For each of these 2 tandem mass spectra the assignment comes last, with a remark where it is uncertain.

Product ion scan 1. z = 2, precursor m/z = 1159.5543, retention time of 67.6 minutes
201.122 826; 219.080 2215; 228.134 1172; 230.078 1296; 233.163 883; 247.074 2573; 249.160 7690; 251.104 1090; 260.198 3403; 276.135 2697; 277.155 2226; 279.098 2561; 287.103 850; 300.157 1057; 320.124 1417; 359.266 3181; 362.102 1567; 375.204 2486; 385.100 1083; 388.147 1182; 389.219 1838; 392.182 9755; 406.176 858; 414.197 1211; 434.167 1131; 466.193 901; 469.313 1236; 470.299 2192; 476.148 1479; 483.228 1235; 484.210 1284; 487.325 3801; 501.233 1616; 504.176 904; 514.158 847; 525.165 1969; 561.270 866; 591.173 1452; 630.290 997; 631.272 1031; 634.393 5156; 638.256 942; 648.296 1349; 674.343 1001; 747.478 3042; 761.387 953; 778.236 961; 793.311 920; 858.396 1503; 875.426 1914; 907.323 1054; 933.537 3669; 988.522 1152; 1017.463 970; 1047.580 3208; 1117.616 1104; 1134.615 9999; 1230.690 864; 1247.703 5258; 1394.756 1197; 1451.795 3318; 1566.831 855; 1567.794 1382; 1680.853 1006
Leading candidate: IYDMDNDGFISNGELFQVLK (confidence 0.99)
Labelled peaks: y2 (260.198); y3 (359.266); y4 (487.325); y5 (634.393); y6 (747.478); y8 (933.537); y9 (1047.580); y10 (1134.615); y11 (1247.703); y13 (1451.795); y14 (1566.831); y15 (1680.853); b2 (277.155); b3 (392.182); b5 (638.256); y4-H2O (469.313); y4-NH3 (470.299); b8-NH3 (907.323); a2 (249.160); int IS (201.122); int DM-CO (219.080); int QV (228.134); int DN (230.078); int DM (247.074); int YD-CO (251.104); int FQ (276.135); int YD (279.098); int GEL (300.157); int DGF (320.124); int DMD (362.102); int FQV (375.204); int SNGE (388.147); int LFQ (389.219); int NGEL (414.197); int NDGF (434.167); int DMDN (476.148); int YDMD (525.165)

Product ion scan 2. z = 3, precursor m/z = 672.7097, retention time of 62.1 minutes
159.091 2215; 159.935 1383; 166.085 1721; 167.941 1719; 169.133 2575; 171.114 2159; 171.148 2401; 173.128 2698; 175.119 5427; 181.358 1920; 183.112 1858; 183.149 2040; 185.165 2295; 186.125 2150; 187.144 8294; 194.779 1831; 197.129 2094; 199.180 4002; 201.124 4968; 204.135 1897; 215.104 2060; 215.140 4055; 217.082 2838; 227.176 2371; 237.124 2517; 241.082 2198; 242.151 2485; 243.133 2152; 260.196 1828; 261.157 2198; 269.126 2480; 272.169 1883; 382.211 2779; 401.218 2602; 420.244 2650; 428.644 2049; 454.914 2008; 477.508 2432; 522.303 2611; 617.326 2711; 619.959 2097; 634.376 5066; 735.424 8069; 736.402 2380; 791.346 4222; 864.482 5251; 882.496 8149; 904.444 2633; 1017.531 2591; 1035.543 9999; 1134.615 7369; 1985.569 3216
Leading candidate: not identified

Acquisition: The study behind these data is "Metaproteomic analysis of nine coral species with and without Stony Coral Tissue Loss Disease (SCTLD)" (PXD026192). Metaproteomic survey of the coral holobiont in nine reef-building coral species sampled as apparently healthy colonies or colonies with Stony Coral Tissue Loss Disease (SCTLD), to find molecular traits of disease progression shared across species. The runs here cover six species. Digestion enzyme: trypsin. Spectra from Orbitrap Fusion Lumos.